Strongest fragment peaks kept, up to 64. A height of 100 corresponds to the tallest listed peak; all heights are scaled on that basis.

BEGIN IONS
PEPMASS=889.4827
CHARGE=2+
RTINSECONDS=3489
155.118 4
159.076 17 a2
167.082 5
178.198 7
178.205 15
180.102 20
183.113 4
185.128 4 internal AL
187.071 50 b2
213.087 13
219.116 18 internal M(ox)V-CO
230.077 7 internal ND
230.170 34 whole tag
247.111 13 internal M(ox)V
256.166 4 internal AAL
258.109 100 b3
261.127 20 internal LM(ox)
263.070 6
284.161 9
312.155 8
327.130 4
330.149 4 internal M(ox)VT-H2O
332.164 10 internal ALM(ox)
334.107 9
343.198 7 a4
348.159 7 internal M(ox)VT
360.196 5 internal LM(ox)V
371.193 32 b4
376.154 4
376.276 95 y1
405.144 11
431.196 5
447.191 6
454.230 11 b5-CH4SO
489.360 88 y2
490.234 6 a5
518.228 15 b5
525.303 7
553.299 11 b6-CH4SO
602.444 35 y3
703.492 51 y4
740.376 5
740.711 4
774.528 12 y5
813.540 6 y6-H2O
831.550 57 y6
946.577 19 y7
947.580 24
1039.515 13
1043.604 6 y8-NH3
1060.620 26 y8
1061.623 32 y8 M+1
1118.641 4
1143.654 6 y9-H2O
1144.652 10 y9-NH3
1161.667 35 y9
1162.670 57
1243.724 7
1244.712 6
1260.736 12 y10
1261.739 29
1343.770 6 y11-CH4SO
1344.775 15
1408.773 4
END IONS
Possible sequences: {"DAALM(ox)VTNDGATILK(tmt)": "99%"}
Theoretical neutral mass: 1776.9494 Da
Explained intensity: 74%
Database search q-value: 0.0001
From protein: T-complex protein 1 subunit beta (Cct2, P80314)
Residues: 58-72
Observed mass: 1776.951 Da

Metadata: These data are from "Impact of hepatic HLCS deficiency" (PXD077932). Sample origin: Mus musculus. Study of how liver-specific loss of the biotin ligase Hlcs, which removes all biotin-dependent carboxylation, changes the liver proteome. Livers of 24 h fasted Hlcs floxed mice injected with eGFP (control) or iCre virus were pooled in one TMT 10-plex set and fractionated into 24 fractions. The sample: run type: fraction series; material: liver; genotype: Hlcs floxed; time: 24 h fasted; tmt mix: eGFP-injected control and iCre-injected Hlcs liver knockout; fraction: 19. The digestion used trypsin. Measured on Orbitrap Fusion Lumos (HCD).